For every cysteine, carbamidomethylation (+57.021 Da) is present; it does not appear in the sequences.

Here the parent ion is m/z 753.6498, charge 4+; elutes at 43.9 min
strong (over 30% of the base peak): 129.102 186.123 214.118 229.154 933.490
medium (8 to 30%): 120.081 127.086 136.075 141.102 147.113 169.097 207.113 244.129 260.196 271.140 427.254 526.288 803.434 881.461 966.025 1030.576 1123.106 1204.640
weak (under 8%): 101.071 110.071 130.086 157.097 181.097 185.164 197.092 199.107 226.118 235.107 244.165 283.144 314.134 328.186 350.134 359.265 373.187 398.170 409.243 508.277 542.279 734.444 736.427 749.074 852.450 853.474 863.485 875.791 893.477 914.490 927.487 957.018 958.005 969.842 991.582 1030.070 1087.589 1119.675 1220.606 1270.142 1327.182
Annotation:
101.071: immonium Q
120.081: immonium F
129.102: y1-H2O
130.086: y1-NH3
136.075: immonium Y
147.113: y1
157.097: internal VG
186.123: a2
197.092: b2-NH3
207.113: internal SF-CO
214.118: b2
235.107: internal SF
244.129: internal DK
260.196: y2
271.140: b3
328.186: internal LDV
350.134: internal YAD
359.265: y3
398.170: internal SFY
734.444: y6
749.074: y19+++
852.450: y21+++
863.485: y7
881.461: y22+++
914.490: y23+++
933.490: y24+++
957.018: y16-H2O++
966.025: y16++
991.582: y8
1030.070: y17++
1030.576: y17++ M+1
1087.589: y18++
1119.675: y9
1123.106: y19++
1204.640: y20++
Assignment: NVGVSFYADKPEVTQEQKKEFLDVIK (confidence 99%)
Molecular formula: C137H215N33O43; Theoretical neutral mass: 3010.5652 Da; Explained intensity: 69%; Bonds covered: 16 of 25; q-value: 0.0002; Precursor neutral mass: 3010.570 Da; Order not shown by the fragments: N1-V2, P11-Q17, F21-D23

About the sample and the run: Enzyme: trypsin. The experiment used Q Exactive HF-X as its mass spectrometer.